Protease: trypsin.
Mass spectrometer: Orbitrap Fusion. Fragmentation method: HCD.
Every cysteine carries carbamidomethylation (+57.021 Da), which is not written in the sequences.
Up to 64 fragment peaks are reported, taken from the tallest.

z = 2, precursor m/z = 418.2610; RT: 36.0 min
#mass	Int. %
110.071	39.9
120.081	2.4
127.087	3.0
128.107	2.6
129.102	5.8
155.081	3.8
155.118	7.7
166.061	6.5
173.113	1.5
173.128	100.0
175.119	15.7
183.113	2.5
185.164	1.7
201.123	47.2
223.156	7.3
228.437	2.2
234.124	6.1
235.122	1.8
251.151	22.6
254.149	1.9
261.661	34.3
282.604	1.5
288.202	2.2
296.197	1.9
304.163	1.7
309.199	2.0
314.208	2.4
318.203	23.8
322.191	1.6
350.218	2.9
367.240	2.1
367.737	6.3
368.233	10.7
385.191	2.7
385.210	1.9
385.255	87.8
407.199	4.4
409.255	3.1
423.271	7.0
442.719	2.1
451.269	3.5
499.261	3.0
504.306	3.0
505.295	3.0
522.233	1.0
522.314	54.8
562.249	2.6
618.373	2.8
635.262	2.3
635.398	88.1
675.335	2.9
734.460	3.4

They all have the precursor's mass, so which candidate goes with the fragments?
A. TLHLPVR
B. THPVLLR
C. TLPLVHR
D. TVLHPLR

Answer D: TVLHPLR.

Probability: 99%
Annotation:
ion	m/z
Imm-H	110.071
a(2)	173.128
y(1)	175.119
b(2)-H2O	183.113
b(2)	201.123
internal LH-CO	223.156
internal LH	251.151
y(4) 2+	261.661
y(2)	288.202
b(3)-H2O	296.197
b(3)	314.208
y(5) 2+	318.203
internal VLH	350.218
y(6) 2+	367.737
y(3)-NH3	368.233
y(3)	385.255
parent-H2O 2+	409.255
a(4)	423.271
b(4)	451.269
y(4)-H2O	504.306
y(4)	522.314
y(5)-NH3	618.373
y(5)	635.398
y(6)	734.460